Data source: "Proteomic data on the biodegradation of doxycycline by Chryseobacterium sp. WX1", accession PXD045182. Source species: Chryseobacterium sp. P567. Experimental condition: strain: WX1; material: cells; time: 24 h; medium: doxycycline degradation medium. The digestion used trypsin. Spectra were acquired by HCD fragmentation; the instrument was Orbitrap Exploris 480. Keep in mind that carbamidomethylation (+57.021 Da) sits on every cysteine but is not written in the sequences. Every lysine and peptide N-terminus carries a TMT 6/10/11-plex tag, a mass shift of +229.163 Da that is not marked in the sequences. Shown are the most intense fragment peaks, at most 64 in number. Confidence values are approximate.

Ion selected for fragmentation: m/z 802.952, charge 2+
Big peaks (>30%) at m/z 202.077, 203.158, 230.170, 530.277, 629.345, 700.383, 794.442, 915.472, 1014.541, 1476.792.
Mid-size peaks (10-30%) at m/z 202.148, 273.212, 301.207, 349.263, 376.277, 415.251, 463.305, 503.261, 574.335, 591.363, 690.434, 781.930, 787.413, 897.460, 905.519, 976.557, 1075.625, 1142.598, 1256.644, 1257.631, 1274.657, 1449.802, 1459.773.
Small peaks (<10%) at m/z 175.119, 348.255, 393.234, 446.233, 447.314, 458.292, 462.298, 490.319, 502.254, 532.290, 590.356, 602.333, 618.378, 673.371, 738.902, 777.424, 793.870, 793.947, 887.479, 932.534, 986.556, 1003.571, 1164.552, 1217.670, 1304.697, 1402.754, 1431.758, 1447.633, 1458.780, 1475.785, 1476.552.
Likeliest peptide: ANDVASQVQSK
Certainty: 0.99
Modified residues: only the fixed ones; Elemental formula: C62[13C]8H119N17[15N]2O23; Theoretical neutral mass: 1603.8935 Da; Share of listed intensity explained: 52%; Bonds covered: 10 of 10; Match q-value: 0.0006; Measured neutral mass: 1603.889 Da; Order not shown by the fragments: none
Marked peaks: {"tag ion": 230.170, "a(1)+": 273.212, "b(1)+": 301.207, "y(1)+": 376.277, "b(2)+": 415.251, "y(2)+": 463.305, "b(3)+": 530.277, "y(3)-NH3+": 574.335, "y(3)+": 591.363, "b(4)+": 629.345, "y(4)+": 690.434, "b(5)+": 700.383, "b(6)+": 787.413, "parent-H2O++": 793.947, "parent-NH3++": 794.442, "a(7)+": 887.479, "b(7)-H2O+": 897.460, "y(6)+": 905.519, "b(7)+": 915.472, "y(7)+": 976.557, "b(8)+": 1014.541, "y(8)+": 1075.625, "b(9)+": 1142.598, "y(10)+": 1304.697}